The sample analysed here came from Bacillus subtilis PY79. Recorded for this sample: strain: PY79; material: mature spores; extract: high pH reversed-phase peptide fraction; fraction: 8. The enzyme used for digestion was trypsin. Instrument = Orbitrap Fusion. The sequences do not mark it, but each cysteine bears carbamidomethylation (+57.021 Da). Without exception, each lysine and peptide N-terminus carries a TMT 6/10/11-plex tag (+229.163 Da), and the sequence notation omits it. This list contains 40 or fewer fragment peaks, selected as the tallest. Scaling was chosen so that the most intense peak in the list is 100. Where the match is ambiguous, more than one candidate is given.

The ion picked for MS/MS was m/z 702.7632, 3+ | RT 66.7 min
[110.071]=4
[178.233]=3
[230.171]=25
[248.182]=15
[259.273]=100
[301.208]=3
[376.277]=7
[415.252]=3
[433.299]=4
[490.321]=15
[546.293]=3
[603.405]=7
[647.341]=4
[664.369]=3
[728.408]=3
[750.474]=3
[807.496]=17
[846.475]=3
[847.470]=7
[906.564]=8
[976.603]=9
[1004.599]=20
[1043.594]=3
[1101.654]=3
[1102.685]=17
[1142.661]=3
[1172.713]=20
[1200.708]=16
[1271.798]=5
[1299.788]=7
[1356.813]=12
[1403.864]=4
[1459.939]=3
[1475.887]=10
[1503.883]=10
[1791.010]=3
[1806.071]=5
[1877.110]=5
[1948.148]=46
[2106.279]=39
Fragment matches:
376.277,y1 +K
433.299,y2 +G
490.321,y3 +G
603.405,y4 +I
750.474,y5 +F
807.496,y6 +G
906.564,y7 +V
1102.685,y9 +PV
1459.939,y10 +K
1806.071,y13 +NMT
301.208,b1 +A
415.252,b2 +N
546.293,b3 +M
647.341,b4 +T
1004.599,b5 +K
1101.654,b6 +P
1299.788,b8 +VV
1356.813,b9 +G
1503.883,b10 +F
976.603,a5
1271.798,a8
1475.887,a10
2106.279,prec
230.171,whole tag
Proposed peptide: ANMTKPVVGFIGGK (confident)
Elemental formula: C88[13C]12H167N20[15N]3O23S | Bonds covered: 13 of 13 | Protein match: Succinate--CoA ligase [ADP-forming] subunit alpha (sucD, P80865) | Position in protein: 224-237 | Neutral mass: 2105.268 Da | Order taken from the database: none